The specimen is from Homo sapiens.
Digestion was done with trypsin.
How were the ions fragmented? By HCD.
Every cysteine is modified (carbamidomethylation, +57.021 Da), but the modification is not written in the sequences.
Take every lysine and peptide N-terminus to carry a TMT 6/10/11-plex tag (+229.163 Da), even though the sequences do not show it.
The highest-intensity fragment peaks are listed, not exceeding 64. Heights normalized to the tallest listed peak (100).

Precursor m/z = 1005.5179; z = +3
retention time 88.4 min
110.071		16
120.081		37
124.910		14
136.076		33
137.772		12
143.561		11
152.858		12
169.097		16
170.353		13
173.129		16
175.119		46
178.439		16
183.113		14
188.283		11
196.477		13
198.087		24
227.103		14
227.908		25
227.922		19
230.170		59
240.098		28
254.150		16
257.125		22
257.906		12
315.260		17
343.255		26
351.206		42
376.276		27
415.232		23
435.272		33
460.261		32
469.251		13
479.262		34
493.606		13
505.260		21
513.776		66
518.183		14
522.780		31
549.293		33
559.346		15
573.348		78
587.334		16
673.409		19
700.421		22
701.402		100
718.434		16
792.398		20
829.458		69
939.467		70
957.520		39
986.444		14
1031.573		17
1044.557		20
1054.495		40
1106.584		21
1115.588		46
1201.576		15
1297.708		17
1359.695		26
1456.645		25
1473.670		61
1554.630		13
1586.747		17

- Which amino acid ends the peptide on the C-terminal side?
  Residue: arginine (R).

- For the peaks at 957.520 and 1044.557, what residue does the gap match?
  The observed gap, 87.037, agrees with the residue mass of serine (S), 87.032.

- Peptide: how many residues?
  A total of 24 residues.

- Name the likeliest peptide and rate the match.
    TEIQQQSALSLLNGTFDFQNDFLR [99%]

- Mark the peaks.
  701.402 [b4], 573.348 [b3], 939.467 [y7], 829.458 [b5], 1473.670 [y12], 230.170 [intact tag], 1115.588 [b8], 175.119 [y1], 1054.495 [y8], 957.520 [b6], 120.081 [imm(F)], 435.272 [y3], 460.261 [b2], 1456.645 [y12-NH3], 257.125 [internal-QQ], 792.398 [y6], 1044.557 [b7], 673.409 [a4], 1586.747 [y13]

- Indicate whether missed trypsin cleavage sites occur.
  No.

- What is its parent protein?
  Signal recognition particle receptor subunit alpha (SRPRA, P08240), residues 96 to 119.

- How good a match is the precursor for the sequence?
  -1.0 ppm, based on a calculated m/z of 1005.5189.